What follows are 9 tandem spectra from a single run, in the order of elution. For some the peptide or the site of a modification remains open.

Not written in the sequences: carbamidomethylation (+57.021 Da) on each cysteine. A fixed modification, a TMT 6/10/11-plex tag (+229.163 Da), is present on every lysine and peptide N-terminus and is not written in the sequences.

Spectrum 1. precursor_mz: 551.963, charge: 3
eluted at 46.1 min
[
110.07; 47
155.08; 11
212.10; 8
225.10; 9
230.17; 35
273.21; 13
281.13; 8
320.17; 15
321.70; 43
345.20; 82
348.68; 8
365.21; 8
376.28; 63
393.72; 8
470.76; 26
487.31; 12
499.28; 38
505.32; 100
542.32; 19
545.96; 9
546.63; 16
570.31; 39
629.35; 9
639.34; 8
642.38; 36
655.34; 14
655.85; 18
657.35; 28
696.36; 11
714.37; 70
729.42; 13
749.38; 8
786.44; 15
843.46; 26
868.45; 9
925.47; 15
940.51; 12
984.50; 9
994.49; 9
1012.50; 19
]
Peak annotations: 376.28 = y1; 505.32 = y2; 642.38 = y3; 321.70 = y3(2+); 729.42 = y4; 365.21 = y4(2+); 786.44 = y5; 393.72 = y5(2+); 843.46 = y6; 940.51 = y7; 470.76 = y7(2+); 655.34 = y12(2+); 345.20 = b1; 499.28 = b3; 570.31 = b4; 657.35 = b5; 714.37 = b6; 868.45 = b8; 925.47 = b9; 1012.50 = b10; 487.31 = y2-18; 639.34 = b5-18; 696.36 = b6-18; 994.49 = b10-18; 542.32 = a4; 629.35 = a5; 984.50 = a10; 545.96 = parent-18(3+); 155.08 = internal PG; 212.10 = internal GPG; 225.10 = internal SH; 110.07 = immonium H; 230.17 = whole tag; 655.85 = y12(2+) M+1
Top hit: DPGASGPGGSHEK
Confidence: firm, 99%
Next best: none close
Calculated mass: 1652.8524 Da
Intensity explained: 93%
Cleavages seen: 11 of 12
Protein: N-acetylmuramoyl-L-alanine amidase (Dhaf_4484, B8FWI7)

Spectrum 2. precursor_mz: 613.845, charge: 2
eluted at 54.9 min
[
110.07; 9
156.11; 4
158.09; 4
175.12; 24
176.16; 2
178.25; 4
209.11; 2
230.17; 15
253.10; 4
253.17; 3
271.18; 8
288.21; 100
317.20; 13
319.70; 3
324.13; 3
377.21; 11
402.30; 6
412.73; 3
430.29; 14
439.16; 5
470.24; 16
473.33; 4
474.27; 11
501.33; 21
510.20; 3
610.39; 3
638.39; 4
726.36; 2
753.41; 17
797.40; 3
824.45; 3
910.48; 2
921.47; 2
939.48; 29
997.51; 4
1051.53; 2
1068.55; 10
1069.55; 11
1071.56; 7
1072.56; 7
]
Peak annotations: 175.12 = y1; 288.21 = y2; 474.27 = y4; 726.36 = y6; 797.40 = y7; 910.48 = y8; 317.20 = b1; 430.29 = b2; 501.33 = b3; 638.39 = b4; 319.70 = b4(2+); 753.41 = b5; 377.21 = b5(2+); 824.45 = b6; 412.73 = b6(2+); 939.48 = b7; 470.24 = b7(2+); 158.09 = y1-17; 271.18 = y2-17; 921.47 = b7-18; 402.30 = a2; 473.33 = a3; 610.39 = a4; 209.11 = internal AH; 253.10 = internal HD; 324.13 = internal AHD; 439.16 = internal HDAD; 110.07 = immonium H; 230.17 = whole tag
Top hit: SLAHDADIR
Confidence: firm, 99%
Next best: none close
Calculated mass: 1225.6618 Da
Intensity explained: 86%
Cleavages seen: 8 of 8
Protein: Uncharacterized protein (Dhaf_4444, B8FVP7)

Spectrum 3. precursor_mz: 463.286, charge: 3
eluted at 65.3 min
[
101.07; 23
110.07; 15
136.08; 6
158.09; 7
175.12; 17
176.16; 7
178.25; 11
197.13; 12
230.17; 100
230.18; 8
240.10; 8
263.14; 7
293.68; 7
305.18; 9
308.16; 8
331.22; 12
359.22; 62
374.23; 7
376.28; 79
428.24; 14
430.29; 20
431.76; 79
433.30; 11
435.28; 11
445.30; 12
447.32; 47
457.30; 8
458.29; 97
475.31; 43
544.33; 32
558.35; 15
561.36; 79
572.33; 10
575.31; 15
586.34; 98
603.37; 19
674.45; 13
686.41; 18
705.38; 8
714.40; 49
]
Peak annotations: 376.28 = y1; 447.32 = y2; 561.36 = y3; 674.45 = y4; 359.22 = b1; 458.29 = b2; 586.34 = b3; 714.40 = b4; 544.33 = y3-17; 331.22 = a1; 430.29 = a2; 558.35 = a3; 686.41 = a4; 101.07 = immonium Q; 230.17 = whole tag
Top hit: EVQQLNAK
Confidence: firm, 99%
Next best: none close
Calculated mass: 1386.8237 Da
Intensity explained: 68%
Cleavages seen: 7 of 7
Protein: Alanine--tRNA ligase (alaS, Q24UT2)

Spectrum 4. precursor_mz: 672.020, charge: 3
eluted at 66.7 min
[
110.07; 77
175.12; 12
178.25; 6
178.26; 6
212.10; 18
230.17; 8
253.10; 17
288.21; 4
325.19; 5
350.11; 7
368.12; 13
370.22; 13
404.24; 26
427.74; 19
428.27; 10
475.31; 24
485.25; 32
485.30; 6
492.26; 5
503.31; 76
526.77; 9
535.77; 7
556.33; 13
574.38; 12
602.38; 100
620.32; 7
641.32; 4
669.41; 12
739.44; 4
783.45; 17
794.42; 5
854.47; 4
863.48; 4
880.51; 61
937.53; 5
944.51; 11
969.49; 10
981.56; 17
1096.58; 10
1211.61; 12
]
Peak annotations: 175.12 = y1; 944.51 = y7; 854.47 = b6; 427.74 = b6(2+); 492.26 = b7(2+); 535.77 = b8(2+); 526.77 = b8-18(2+); 110.07 = immonium H; 230.17 = whole tag
Top hit: LESASHESDRLEQQR
Confidence: tentative, 60%
Next best: none close

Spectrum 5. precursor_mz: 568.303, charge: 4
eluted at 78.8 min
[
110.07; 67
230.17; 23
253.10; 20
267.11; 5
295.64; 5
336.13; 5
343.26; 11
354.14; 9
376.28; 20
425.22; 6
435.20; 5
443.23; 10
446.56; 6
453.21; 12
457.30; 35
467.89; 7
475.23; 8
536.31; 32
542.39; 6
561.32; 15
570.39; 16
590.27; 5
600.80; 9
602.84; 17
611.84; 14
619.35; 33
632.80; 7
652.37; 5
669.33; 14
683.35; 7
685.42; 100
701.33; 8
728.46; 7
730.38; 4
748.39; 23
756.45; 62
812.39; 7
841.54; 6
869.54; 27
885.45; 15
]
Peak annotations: 376.28 = y1; 536.31 = y2; 683.35 = y3; 812.39 = y4; 475.23 = y5(2+); 632.80 = y8(2+); 701.33 = y9(2+); 467.89 = y9(3+); 343.26 = b1; 457.30 = b2; 570.39 = b3; 685.42 = b4; 756.45 = b5; 869.54 = b6; 561.32 = b8(2+); 611.84 = b9(2+); 619.35 = y3-64; 748.39 = y4-64; 885.45 = y5-64; 443.23 = y5-64(2+); 600.80 = y8-64(2+); 669.33 = y9-64(2+); 602.84 = b9-18(2+); 652.37 = b10-18(2+); 542.39 = a3; 728.46 = a5; 841.54 = a6; 253.10 = internal HD; 267.11 = internal HE; 336.13 = internal HDT-18; 354.14 = internal HDT; 453.21 = internal HDTV; 110.07 = immonium H; 230.17 = whole tag
Top hit: LNLDAIHDTVHEM(ox)CK
Confidence: firm, 99%
Next best: none close
Calculated mass: 2269.1601 Da
Intensity explained: 95%
Cleavages seen: 14 of 14
Protein: Rubrerythrin (Dhaf_4567, B8FWS0)

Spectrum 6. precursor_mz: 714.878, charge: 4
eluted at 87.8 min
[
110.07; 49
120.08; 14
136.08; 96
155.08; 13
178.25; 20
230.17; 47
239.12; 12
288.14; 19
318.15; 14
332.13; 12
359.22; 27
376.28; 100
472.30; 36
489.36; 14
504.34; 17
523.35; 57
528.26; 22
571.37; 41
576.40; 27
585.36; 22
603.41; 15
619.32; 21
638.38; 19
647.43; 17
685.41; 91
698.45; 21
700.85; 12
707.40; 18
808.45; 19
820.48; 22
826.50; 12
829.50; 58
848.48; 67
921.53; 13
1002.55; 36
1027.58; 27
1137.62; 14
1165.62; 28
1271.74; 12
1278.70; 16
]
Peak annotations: 376.28 = y1; 489.36 = y2; 576.40 = y3; 647.43 = y4; 528.26 = b7(2+); 619.32 = b9-18(2+); 700.85 = b10-18(2+); 110.07 = immonium H; 136.08 = immonium Y; 230.17 = whole tag
Top hit: M(ox)NELHANISYLNTADYNASIK
Confidence: good, 90%
Next best: none close
Calculated mass: 2855.4529 Da
Intensity explained: 34%
Cleavages seen: 5 of 20
Protein: Uncharacterized protein (Dhaf_0623, B8FV43)

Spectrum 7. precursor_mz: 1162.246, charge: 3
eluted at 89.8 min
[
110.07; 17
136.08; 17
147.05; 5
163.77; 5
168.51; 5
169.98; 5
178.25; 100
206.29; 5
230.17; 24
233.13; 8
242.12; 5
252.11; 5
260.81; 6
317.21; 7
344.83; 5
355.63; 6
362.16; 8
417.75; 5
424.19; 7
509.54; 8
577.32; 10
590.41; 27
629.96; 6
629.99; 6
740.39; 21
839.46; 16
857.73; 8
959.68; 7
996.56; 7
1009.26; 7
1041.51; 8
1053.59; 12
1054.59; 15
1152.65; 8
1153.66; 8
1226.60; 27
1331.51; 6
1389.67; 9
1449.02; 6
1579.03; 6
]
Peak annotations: 590.41 = y3; 996.56 = y6; 1053.59 = y7; 1152.65 = y8; 317.21 = b1; 577.32 = b3; 740.39 = b4; 839.46 = b5; 1041.51 = b7; 1226.60 = b9; 1389.67 = b10; 424.19 = internal PYY; 110.07 = immonium H; 136.08 = immonium Y; 230.17 = whole tag; 1054.59 = y7 M+1; 1153.66 = y8 M+1
Top hit: SPYYVSDANYVACHNQAYVGQYDLTK
Confidence: good, 90%
Next best: none close
Calculated mass: 3483.6811 Da
Intensity explained: 51%
Cleavages seen: 11 of 25
Protein: Pyruvate:ferredoxin oxidoreductase (Dhaf_0054, B8FY18)

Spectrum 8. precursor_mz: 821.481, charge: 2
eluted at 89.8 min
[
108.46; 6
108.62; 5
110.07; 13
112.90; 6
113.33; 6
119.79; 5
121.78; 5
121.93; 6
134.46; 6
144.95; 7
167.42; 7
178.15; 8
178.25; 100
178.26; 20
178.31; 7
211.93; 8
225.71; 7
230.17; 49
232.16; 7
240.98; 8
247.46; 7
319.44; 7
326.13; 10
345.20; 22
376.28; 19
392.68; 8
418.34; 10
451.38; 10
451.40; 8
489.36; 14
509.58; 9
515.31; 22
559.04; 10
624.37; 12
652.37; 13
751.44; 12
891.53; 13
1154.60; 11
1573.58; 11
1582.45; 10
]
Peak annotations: 376.28 = y1; 489.36 = y2; 891.53 = y5; 345.20 = b1; 515.31 = b3; 652.37 = b4; 751.44 = b5; 624.37 = a4; 110.07 = immonium H; 230.17 = whole tag
Top hit: DLGHVWTDIK
Confidence: firm, 99%
Next best: none close
Calculated mass: 1640.9292 Da
Intensity explained: 36%
Cleavages seen: 6 of 9
Protein: Uncharacterized protein (Dhaf_0076, B8FY40)

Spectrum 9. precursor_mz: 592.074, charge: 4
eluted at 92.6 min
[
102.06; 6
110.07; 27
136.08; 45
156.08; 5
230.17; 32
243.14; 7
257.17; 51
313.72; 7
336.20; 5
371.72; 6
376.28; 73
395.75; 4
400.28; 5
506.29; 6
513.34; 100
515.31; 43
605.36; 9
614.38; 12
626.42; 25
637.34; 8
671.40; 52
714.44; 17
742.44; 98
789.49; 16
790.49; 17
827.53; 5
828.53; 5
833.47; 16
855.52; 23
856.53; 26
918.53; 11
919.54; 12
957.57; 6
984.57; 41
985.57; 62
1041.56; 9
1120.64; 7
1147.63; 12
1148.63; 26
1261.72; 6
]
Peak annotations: 637.34 = y5; 1041.56 = y9; 506.29 = b2; 605.36 = b3; 833.47 = b5; 102.06 = immonium E; 110.07 = immonium H; 136.08 = immonium Y; 230.17 = whole tag
Top hit: FEVIDIPGHSPGHIGLYER
Confidence: good, 90%
Next best: none close
Calculated mass: 2364.2429 Da
Intensity explained: 17%
Cleavages seen: 5 of 18
Protein: Beta-lactamase domain protein (Dhaf_1031, B8FZL7)
Likely interfering peptide: GLDVGAIEYIHK, charge 3, m/z 591.69; its peaks: 376.28 = y1; 400.28 = b2; 513.34 = y2; 515.31 = b3; 614.38 = b4; 626.42 = y3; 671.40 = b5; 742.44 = b6; 789.49 = y4; 855.52 = b7; 918.53 = y5; 984.57 = b8; 1147.63 = b9

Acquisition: The sample material stems from Desulfitobacterium hafniense DCB-2. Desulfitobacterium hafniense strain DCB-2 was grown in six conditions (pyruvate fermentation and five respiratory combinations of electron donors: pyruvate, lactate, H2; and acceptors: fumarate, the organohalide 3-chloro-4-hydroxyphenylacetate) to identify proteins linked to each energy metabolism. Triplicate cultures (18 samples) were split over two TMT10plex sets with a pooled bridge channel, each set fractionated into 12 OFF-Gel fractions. The sample: strain: DCB-2; material: cells; extract: OFF-Gel peptide fraction; fraction: 05. For digestion, trypsin was used. Spectra from Orbitrap Fusion Lumos, fragmentation method HCD.